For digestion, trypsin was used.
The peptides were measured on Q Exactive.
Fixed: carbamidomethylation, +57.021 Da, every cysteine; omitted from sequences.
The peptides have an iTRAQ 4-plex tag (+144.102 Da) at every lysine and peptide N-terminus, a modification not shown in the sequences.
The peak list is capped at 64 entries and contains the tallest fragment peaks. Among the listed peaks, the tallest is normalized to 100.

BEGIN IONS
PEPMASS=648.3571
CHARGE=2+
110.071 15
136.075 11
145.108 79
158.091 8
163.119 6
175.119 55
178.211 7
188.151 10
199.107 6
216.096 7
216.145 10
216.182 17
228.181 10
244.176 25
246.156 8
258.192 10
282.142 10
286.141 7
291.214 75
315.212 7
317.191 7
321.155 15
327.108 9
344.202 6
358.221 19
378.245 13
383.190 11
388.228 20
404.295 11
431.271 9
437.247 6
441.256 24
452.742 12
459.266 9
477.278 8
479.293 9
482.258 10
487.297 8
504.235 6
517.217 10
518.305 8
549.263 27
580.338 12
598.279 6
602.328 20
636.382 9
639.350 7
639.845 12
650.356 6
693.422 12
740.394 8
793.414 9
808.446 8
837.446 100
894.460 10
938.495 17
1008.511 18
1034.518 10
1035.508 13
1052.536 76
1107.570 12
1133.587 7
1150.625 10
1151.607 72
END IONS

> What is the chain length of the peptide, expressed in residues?
10 residues.

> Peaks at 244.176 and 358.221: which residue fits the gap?
The match is asparagine (N): gap 114.045, residue mass 114.043.

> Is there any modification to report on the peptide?
None to report.

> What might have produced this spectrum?
VNTPTTTVYR, 99%

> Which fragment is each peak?
837.446 (y(7)); 145.108 (cleaved tag); 1052.536 (y(9)); 175.119 (y(1)); 244.176 (b(1)); 441.256 (b(3)-H2O); 358.221 (b(2)); 216.182 (a(1)); 938.495 (y(8)); 321.155 (y(2)-NH3); 1035.508 (y(9)-NH3); 639.845 (p-NH3++); 136.075 (imm Y); 1034.518 (y(9)-H2O); 459.266 (b(3)); 431.271 (a(3)); 158.091 (y(1)-NH3); 740.394 (y(6)); 216.096 (internal NT); 639.350 (y(5)); 199.107 (internal TP); 437.247 (y(3))